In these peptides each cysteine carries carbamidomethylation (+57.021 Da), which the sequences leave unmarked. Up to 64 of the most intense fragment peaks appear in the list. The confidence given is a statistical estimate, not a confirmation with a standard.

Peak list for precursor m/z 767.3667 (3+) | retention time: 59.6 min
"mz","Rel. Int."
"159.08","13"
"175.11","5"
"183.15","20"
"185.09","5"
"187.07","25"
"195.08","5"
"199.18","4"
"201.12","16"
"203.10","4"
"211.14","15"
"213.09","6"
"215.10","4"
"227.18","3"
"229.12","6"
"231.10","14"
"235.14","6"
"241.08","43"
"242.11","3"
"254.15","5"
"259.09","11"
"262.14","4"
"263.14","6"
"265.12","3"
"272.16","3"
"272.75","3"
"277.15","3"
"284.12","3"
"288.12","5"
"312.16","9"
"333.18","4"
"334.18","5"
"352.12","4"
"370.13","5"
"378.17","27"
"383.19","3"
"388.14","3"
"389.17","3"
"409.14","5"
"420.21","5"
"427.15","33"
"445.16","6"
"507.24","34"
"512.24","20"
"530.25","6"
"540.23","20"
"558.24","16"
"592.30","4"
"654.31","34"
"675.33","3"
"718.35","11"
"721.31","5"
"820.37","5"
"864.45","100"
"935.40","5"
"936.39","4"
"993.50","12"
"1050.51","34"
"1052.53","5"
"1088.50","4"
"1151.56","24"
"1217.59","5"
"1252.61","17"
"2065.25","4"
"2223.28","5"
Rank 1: EEEGIYVDITTGEPLFSSADK (confidence 99%)
Formula: C101H154N22O39; Monoisotopic mass: 2299.0744 Da; Bonds covered: 17 of 20; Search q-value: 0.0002; Protein match: Peptide methionine sulfoxide reductase MsrA/MsrB (msrAB, O25011); Organism: Helicobacter pylori; Neutral mass: 2299.078 Da; Order not fixed by the main ion series: P14-L15, D20-K21
Peak assignments:
159.08 → int. TG
175.11 → int. TT-CO
183.15 → int. PL-CO
185.09 → int. TT-H2O
187.07 → int. EG
201.12 → int. DI-CO
203.10 → int. TT
211.14 → int. PL
215.10 → int. VD
229.12 → int. DI
231.10 → a2
235.14 → int. YV-CO
241.08 → b2-H2O
259.09 → b2
262.14 → y2
263.14 → int. YV
277.15 → int. IY
284.12 → int. GEP
288.12 → int. TGE
333.18 → y3
334.18 → int. GIY
370.13 → b3-H2O
378.17 → int. YVD
388.14 → b3
389.17 → int. TTGE
420.21 → y4
427.15 → b4-H2O
445.16 → b4
507.24 → y5
530.25 → a5
540.23 → b5-H2O
558.24 → b5
654.31 → y6
721.31 → b6
820.37 → b7
864.45 → y8
935.40 → b8
936.39 → b8 isotope
993.50 → y9
1050.51 → y10
1151.56 → y11
1252.61 → y12

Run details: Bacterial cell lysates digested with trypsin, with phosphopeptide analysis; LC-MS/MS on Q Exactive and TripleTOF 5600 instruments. Conditions of this sample: organism: Helicobacter pylori. Protein cleavage by trypsin.